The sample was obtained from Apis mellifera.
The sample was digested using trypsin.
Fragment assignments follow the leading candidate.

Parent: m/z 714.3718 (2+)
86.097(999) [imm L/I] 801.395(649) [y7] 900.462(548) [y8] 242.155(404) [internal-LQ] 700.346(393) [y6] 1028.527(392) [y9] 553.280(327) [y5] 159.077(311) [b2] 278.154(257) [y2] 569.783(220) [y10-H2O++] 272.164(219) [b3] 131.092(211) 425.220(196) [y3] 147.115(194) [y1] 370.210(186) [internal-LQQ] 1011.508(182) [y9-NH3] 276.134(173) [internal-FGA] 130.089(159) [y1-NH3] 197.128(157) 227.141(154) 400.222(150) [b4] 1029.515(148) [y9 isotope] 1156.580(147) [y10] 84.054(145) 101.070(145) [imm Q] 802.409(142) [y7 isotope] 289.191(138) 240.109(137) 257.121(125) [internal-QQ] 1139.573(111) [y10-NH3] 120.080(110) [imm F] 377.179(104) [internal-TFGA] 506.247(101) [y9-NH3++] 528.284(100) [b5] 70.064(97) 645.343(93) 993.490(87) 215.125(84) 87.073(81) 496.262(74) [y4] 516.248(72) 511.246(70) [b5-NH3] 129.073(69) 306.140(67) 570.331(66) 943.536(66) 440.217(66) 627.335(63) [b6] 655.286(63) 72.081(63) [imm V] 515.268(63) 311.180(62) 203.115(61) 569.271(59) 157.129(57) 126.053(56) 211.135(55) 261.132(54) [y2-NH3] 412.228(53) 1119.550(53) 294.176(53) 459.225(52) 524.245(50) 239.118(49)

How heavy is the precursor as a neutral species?
It is 1426.729 Da, since (m/z − 1.00728) × 2 gives that value.

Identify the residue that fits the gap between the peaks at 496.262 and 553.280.
The interval measures 57.018 and matches glycine (G), residue mass 57.021.

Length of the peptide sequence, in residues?
Its length is 13 residues.

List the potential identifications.
SALQQVTFGAFMK, firm

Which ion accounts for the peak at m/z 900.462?
Ion: y8. m/z: 900.462. Corresponds to the last 8 residues (VTFGAFMK), charge 1+.

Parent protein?
Facilitated trehalose transporter Tret1 isoform X2 (551957, A0A7M7LMX7), residues 235 to 247.

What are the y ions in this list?
y1, y2, y3, y4, y5, y6, y7, y8, y9 and y10.

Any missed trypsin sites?
Zero.